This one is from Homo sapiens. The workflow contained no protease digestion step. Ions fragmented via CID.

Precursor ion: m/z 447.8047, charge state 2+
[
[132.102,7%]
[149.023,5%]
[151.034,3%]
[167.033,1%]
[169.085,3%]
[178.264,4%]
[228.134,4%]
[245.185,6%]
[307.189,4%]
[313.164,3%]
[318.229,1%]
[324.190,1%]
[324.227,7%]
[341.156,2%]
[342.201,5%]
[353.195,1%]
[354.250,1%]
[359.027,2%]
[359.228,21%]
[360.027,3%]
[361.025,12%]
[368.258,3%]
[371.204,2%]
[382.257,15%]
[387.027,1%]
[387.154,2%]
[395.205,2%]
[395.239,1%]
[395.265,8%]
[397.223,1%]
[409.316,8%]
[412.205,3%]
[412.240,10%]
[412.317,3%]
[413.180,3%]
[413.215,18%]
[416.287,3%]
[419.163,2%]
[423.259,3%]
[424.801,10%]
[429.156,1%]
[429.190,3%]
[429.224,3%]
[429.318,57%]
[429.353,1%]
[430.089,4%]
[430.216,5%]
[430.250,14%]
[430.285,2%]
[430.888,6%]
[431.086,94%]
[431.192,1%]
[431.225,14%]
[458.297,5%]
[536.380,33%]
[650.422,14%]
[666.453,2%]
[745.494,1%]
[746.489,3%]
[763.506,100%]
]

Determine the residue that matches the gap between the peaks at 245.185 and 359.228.
A difference of 114.043 is observed; it matches asparagine (N), residue mass 114.043.

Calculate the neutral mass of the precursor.
From (m/z − 1.00728) × 2 we get 893.595 Da.

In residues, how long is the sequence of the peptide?
Residues: 8.

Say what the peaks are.
132.102 (y1+ +I), 245.185 (y2+ +L), 359.228 (y3+ +N), 458.297 (y4+ +V), 324.227 (b3+ +LPL), 536.380 (b5+ +IV), 650.422 (b6+ +N), 763.506 (b7+ +L), 342.201 (y3-NH3+), 745.494 (b7-H2O+)

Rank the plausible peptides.
LPLIVNLI (very likely); or LPILVNII (long shot)
The sequence fits with Ile and with Leu.

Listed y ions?
y1, y2, y3 and y4.

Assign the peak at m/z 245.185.
The signal at m/z 245.185 corresponds to y2+, namely the last 2 residues (LI), charge 1+.

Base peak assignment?
m/z 763.506 is labelled b7+, which refers to the first 7 residues (LPLIVNL), charge 1+.